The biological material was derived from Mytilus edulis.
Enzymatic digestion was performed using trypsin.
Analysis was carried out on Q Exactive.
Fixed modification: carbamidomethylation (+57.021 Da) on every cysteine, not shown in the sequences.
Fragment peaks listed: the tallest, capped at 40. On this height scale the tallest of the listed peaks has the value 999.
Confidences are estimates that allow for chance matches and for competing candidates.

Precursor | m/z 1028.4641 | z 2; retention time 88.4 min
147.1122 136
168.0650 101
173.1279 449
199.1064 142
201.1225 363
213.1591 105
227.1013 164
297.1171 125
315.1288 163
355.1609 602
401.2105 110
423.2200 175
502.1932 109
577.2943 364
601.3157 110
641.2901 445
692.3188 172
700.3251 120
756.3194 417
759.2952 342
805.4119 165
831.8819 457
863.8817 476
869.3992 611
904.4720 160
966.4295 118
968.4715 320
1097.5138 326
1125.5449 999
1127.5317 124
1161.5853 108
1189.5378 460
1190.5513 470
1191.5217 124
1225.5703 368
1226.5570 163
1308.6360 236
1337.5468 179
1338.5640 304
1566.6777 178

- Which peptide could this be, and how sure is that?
  SLEPEQM(ox)QEVLDAM(ox)FEK
Est. probability: 99%

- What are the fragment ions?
  y1 147.1122, a2 173.1279, b2 201.1225, int. PEQ 355.1609, y3 423.2200, int. PEQM(ox) 502.1932, y5-CH4SO 577.2943, y5 641.2901, y6-CH4SO 692.3188, y6 756.3194, int. PEQM(ox)QE 759.2952, y14-CH4SO²⁺ 831.8819, y14²⁺ 863.8817, y7 869.3992, y8-CH4SO 904.4720, y8 968.4715, y9 1097.5138, y10 1225.5703

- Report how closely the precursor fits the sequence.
  Compared with the calculated m/z (1028.4661), the error amounts to -2.0 ppm.

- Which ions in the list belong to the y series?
  y1, y3, y5, y6, y7, y8, y9, y10 and y14.